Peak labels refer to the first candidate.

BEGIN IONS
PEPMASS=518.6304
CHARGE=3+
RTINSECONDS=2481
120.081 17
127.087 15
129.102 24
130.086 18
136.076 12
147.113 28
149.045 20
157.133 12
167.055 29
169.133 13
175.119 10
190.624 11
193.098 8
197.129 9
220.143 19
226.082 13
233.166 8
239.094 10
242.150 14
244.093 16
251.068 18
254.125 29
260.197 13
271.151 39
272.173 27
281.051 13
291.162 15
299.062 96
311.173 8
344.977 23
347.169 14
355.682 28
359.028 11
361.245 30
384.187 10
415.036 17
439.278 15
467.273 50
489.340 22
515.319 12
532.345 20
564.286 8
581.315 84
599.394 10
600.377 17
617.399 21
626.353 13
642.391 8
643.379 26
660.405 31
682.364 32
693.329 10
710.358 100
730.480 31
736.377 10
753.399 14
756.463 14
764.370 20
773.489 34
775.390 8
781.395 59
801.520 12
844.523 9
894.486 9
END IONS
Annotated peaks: 147.11 is y1 +K | 260.20 is y2 +L | 361.25 is y3 +T | 532.35 is y4 +K[Carbamyl] | 660.41 is y5 +Q | 773.49 is y6 +L | 844.52 is y7 +A | 271.15 is b2 +NR | 467.27 is b4 +PV | 581.32 is b5 +N | 291.16 is b5++ | 710.36 is b6 +E | 355.68 is b6++ | 781.40 is b7 +A | 894.49 is b8 +L | 129.10 is y1-H2O | 130.09 is y1-NH3 | 515.32 is y4-NH3 | 642.39 is y5-H2O | 643.38 is y5-NH3 | 756.46 is y6-NH3 | 254.13 is b2-NH3 | 564.29 is b5-NH3 | 693.33 is b6-NH3 | 347.17 is b6-NH3++ | 764.37 is b7-NH3 | 439.28 is a4 | 682.36 is a6 | 753.40 is a7 | 169.13 is internal-PV-CO | 197.13 is internal-PV | 226.08 is internal-NE-H2O | 242.15 is internal-LQ | 244.09 is internal-NE | 311.17 is internal-PVN
Top hit: NRPVNEALQK[Carbamyl]TLK
Est. probability: 90%
Chemical formula: C66H116N22O21
Calculated monoisotopic mass: 1552.8685 Da
Error: +0.5 ppm
Matched intensity: 62%
Cleavages seen: 10 of 12
From protein: 3-hydroxyacyl-CoA dehydrogenase (GCM10007049_11080, A0A918PRJ7)
Residues: 59-71
Species: Echinicola pacifica
Stretches of unproven order: N1-R2, P3-V4

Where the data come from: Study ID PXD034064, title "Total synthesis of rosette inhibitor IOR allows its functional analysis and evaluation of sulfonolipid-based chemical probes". Photoaffinity probe (7.5 µM) labelling with UV crosslinking, then click chemistry to biotin-TAMRA. Streptavidin enrichment with on-bead trypsin/Lys-C digestion, or in-gel digestion. Nano-LC on a 50 cm C18 column, DDA on Q Exactive Plus/HF. The proteins were cleaved with trypsin.